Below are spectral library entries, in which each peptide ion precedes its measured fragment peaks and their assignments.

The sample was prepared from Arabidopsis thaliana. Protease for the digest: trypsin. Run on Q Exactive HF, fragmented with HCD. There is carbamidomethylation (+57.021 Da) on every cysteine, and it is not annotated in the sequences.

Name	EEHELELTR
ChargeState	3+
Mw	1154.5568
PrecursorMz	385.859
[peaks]
[102.0553, 300] [a1]
[110.0718, 124] [Imm-H]
[130.0501, 122]
[136.0754, 72]
[175.1190, 401] [y1]
[197.9479, 104]
[208.9117, 244]
[208.9355, 527]
[224.9695, 124]
[228.9293, 120]
[235.0002, 76]
[246.9387, 249]
[248.9188, 118]
[259.1401, 106] [y2-NH3]
[267.1078, 64] [int(EH)]
[276.1676, 1000] [y2]
[277.9096, 109]
[278.9801, 815]
[287.6351, 107]
[292.8932, 70]
[296.6406, 138]
[302.0770, 310]
[307.0592, 244]
[307.9125, 603]
[308.0155, 137]
[308.9447, 130]
[308.9953, 87]
[323.9104, 90]
[325.9278, 907]
[378.1411, 487] [b3-H2O]
[389.2504, 788] [y3]
[396.1509, 91] [b3]
[479.1844, 99]
[500.2825, 532] [y4-H2O]
[507.1858, 805] [b4-H2O]
[518.2947, 137] [y4]
[525.1979, 85] [b4]
[620.2626, 401] [b5-H2O]
[638.2791, 75] [b5]
[749.3192, 71] [b6-H2O]
Conf.: 99%

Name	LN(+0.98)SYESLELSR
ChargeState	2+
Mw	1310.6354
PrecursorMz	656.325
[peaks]
[102.0558, 214] [Imm-E]
[110.0717, 253]
[120.0810, 308]
[129.1026, 447]
[130.0865, 89]
[131.1183, 290]
[136.0755, 803] [Imm-Y]
[147.1126, 232]
[175.1193, 382] [y1]
[185.0926, 107]
[201.1232, 574] [a2]
[203.0668, 91] [int(N(+0.98)S)]
[203.0858, 330]
[215.1397, 129]
[223.1082, 126]
[225.1235, 88]
[229.1185, 860] [b2]
[231.1229, 94]
[245.0769, 227]
[262.1516, 130] [y2]
[279.0831, 113]
[293.1141, 223] [int(YE)]
[298.1387, 92] [b3-H2O]
[301.9714, 485]
[316.1501, 296] [b3]
[344.1456, 114]
[348.1192, 111]
[375.2350, 314] [y3]
[451.2217, 101]
[495.1708, 112] [int(N(+0.98)SYE)]
[504.2764, 368] [y4]
[617.3605, 312] [y5]
[704.3951, 1000] [y6]
[779.3833, 101]
[833.4379, 836] [y7]
[933.4609, 199]
[996.5026, 646] [y8]
[1032.5184, 94]
[1083.5321, 328] [y9]
[1198.5566, 724] [y10]
Conf.: 99%

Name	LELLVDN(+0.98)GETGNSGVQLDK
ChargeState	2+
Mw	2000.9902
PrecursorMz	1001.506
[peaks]
[129.1023, 66] [y1-H2O]
[147.1125, 93] [y1]
[175.1190, 98]
[185.1649, 187] [int(LV-CO)]
[199.1803, 71] [int(LL-CO)]
[213.1596, 258] [int(LV)]
[215.1401, 94] [a2]
[227.1756, 163] [int(LL)]
[243.1339, 726] [b2]
[262.1396, 154] [y2]
[301.9480, 68]
[326.2438, 85] [int(LLV)]
[342.2022, 162]
[356.2178, 1000] [b3]
[375.2240, 100] [y3]
[441.3143, 159]
[455.2863, 263] [int(ELLV)]
[469.3030, 363] [b4]
[503.2847, 155] [y4]
[540.3746, 72]
[568.3642, 95]
[659.3704, 65] [y6]
[746.4047, 102] [y7]
[917.4714, 123] [y9]
[953.3763, 73]
[954.3790, 76]
[1018.5153, 130] [y10]
[1147.5597, 74] [y11]
[1162.4945, 63]
[1163.4939, 65]
[1164.5043, 68]
[1204.5708, 149] [y12]
[1226.4882, 87]
[1227.5063, 158]
[1228.4919, 161]
[1319.6113, 235] [y13]
[1341.5708, 80]
[1417.6139, 69] [y14-NH3]
[1434.6354, 468] [y14]
[1533.7024, 221] [y15]
Conf.: 99%

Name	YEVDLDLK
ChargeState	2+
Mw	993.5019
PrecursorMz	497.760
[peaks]
[102.0553, 112] [Imm-E]
[110.0717, 314]
[120.0812, 244]
[129.1023, 244] [y1-H2O]
[130.0506, 42]
[130.0652, 158]
[130.0863, 65] [y1-NH3]
[136.0757, 1000] [Imm-Y]
[143.1183, 49]
[147.1125, 256] [y1]
[159.0920, 68]
[166.0617, 47]
[173.1277, 56]
[175.1197, 49]
[181.1076, 44]
[201.1236, 713] [int(EV-CO)]
[204.1337, 67]
[209.1033, 171]
[229.1183, 59] [int(EV)]
[244.1085, 43]
[251.1503, 108]
[258.1446, 58]
[260.1957, 271] [y2]
[265.1177, 608] [a2]
[270.1232, 69]
[279.9704, 140]
[293.1126, 309] [b2]
[298.1183, 156]
[301.9611, 357]
[322.2142, 54]
[344.1436, 42] [int(EVD)]
[369.1905, 66]
[375.2231, 62] [y3]
[443.2112, 126] [int(VDLD)]
[479.8367, 55]
[488.3098, 62] [y4]
[603.3364, 63] [y5]
[667.2674, 45]
[702.4015, 388] [y6]
[831.4462, 141] [y7]
Conf.: 99%

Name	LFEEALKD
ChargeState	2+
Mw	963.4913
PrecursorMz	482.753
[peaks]
[110.0717, 117]
[119.0494, 41]
[120.0811, 767] [Imm-F]
[129.1024, 573]
[134.0447, 38] [y1]
[136.0759, 254]
[143.1182, 40]
[147.0444, 50]
[175.1191, 48]
[233.1650, 1000] [a2]
[242.1866, 119] [int(LK)]
[245.1136, 41] [y2-NH3]
[249.1240, 56] [int(FE-CO)]
[251.1506, 45]
[259.0920, 38] [int(EE)]
[261.1597, 303] [b2]
[262.1396, 393] [y2]
[267.1158, 41]
[272.1716, 52]
[277.1180, 120] [int(FE)]
[279.9699, 285]
[281.9674, 148]
[301.9507, 61]
[312.1206, 78] [int(EEA-H2O)]
[330.1299, 235] [int(EEA)]
[350.2200, 62]
[375.2252, 137] [y3]
[406.1612, 55] [int(FEE)]
[415.2220, 40]
[443.2136, 96] [int(EEAL)]
[446.2611, 129] [y4]
[477.1978, 105] [int(FEEA)]
[557.2968, 39] [y5-H2O]
[562.2883, 51] [a5]
[575.3030, 176] [y5]
[590.2861, 71] [b5]
[671.3189, 43]
[686.3352, 112] [y6-H2O]
[704.3472, 539] [y6]
[851.4153, 307] [y7]
Conf.: 99%